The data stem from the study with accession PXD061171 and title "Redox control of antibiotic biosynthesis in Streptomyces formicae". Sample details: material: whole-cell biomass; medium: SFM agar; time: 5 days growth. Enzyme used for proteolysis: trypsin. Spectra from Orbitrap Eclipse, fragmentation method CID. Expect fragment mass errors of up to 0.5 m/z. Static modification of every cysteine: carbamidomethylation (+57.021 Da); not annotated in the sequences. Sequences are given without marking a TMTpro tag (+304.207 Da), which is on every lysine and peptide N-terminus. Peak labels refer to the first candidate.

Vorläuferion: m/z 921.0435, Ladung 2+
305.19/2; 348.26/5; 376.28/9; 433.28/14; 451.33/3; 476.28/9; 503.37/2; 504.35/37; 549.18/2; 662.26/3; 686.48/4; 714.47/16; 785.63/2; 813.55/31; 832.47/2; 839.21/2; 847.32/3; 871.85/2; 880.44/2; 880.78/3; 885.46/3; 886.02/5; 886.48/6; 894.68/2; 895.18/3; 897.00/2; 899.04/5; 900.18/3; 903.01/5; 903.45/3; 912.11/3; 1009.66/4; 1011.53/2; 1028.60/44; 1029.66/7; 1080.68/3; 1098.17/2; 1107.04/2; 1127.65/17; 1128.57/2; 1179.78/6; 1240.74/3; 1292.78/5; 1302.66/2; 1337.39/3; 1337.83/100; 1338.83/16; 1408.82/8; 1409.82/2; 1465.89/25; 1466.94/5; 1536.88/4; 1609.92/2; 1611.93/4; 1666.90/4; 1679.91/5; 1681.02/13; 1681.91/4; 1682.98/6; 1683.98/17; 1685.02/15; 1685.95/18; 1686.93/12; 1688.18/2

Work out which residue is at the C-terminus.
That is arginine (R).

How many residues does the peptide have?
A total of 16 residues.

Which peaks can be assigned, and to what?
549.18 is y5 | 662.26 is y6 | 832.47 is y8 | 1028.60 is y10 | 1127.65 is y11 | 1240.74 is y12 | 1337.83 is y13 | 1408.82 is y14 | 1465.89 is y15 | 376.28 is b1 | 433.28 is b2 | 504.35 is b3 | 714.47 is b5 | 813.55 is b6 | 1009.66 is b8 | 1080.68 is b9 | 1179.78 is b10 | 1292.78 is b11 | 1666.90 is b15 | 1011.53 is y10-NH3 | 348.26 is a1 | 476.28 is a3 | 686.48 is a5 | 785.63 is a6 | 912.11 is precursor-H2O++ | 1029.66 is y10 iso1 | 1128.57 is y11 iso1 | 1338.83 is y13 iso1 | 1409.82 is y14 iso1 | 1466.94 is y15 iso1

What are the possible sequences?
{"AGAPIVPVAVLGSTER": "firm"}